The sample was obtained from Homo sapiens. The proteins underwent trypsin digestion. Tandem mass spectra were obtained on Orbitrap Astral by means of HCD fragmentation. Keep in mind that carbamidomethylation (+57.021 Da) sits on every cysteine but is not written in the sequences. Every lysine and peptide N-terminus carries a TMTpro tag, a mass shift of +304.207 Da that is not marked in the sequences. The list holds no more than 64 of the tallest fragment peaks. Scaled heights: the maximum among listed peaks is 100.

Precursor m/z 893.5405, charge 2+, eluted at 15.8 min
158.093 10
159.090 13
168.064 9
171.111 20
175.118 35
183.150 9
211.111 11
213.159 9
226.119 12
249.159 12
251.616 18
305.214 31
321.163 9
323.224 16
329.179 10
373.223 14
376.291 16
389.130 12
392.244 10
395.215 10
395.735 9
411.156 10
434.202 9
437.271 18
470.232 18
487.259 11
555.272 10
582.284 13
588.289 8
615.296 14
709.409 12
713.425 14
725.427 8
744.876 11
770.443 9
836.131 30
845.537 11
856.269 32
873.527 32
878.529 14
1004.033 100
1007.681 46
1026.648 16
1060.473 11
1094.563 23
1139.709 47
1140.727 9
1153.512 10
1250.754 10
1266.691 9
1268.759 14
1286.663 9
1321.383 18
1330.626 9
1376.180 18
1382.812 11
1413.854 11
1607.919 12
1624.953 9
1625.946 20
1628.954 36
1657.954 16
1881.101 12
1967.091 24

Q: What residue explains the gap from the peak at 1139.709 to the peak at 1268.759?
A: Between the peaks lies a gap of 129.050, matching glutamate (E), for which the residue mass is 129.043.

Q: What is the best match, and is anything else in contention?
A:
1. VNELLLSILNPTR, 99%

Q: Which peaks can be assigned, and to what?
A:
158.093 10 y1-NH3
159.090 13 ?
168.064 9 ?
171.111 20 ?
175.118 35 y1
183.150 9 ?
211.111 11 ?
213.159 9 ?
226.119 12 ?
249.159 12 ?
251.616 18 ?
305.214 31 intact tag
321.163 9 ?
323.224 16 ?
329.179 10 ?
373.223 14 y3
376.291 16 a1
389.130 12 ?
392.244 10 ?
395.215 10 ?
395.735 9 ?
411.156 10 ?
434.202 9 ?
437.271 18 ?
470.232 18 y4-NH3
487.259 11 y4
555.272 10 ?
582.284 13 ?
588.289 8 ?
615.296 14 ?
709.409 12 ?
713.425 14 y6
725.427 8 ?
744.876 11 ?
770.443 9 ?
836.131 30 ?
845.537 11 a5
856.269 32 ?
873.527 32 b5
878.529 14 ?
1004.033 100 ?
1007.681 46 ?
1026.648 16 y9
1060.473 11 ?
1094.563 23 ?
1139.709 47 y10
1140.727 9 ?
1153.512 10 ?
1250.754 10 y11-H2O
1266.691 9 ?
1268.759 14 y11
1286.663 9 ?
1321.383 18 ?
1330.626 9 ?
1376.180 18 ?
1382.812 11 y12
1413.854 11 b10
1607.919 12 ?
1624.953 9 ?
1625.946 20 ?
1628.954 36 ?
1657.954 16 ?
1881.101 12 ?
1967.091 24 ?

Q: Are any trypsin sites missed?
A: Zero.

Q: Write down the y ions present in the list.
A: y1, y3, y4, y6, y9, y10, y11 and y12.